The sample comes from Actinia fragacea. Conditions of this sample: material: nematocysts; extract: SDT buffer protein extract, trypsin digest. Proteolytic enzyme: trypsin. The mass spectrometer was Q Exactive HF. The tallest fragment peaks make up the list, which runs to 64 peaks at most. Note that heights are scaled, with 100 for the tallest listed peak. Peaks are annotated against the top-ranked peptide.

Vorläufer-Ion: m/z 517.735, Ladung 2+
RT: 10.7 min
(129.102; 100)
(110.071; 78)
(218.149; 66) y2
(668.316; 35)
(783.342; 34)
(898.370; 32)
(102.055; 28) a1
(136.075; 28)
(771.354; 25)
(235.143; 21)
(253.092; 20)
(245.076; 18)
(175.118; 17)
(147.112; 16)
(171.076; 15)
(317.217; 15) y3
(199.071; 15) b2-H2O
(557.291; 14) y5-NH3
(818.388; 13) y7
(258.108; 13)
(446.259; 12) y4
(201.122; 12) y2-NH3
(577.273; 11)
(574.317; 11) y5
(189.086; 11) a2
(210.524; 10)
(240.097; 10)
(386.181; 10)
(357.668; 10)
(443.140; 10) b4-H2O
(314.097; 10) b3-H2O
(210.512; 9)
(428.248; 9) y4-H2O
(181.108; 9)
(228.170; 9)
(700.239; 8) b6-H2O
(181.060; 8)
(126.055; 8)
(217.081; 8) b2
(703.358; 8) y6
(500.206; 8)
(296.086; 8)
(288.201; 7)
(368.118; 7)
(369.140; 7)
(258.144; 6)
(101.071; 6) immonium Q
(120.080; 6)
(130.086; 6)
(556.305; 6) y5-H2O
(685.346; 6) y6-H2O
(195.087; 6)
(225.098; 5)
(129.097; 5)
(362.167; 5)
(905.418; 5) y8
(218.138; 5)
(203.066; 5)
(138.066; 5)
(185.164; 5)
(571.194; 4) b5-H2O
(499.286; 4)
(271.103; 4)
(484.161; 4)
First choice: ESDEQEVKA [high]
Mods: none | Elemental formula: C41H67N11O20 | Intensity explained: 30% | Cleavages seen: 7 of 8 | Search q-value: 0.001 | From protein: HIV Tat-specific factor 1-like (LOC116301984, A0A6P8IJX9) | Position in protein: 194-202 | Observed mass: 1033.455 Da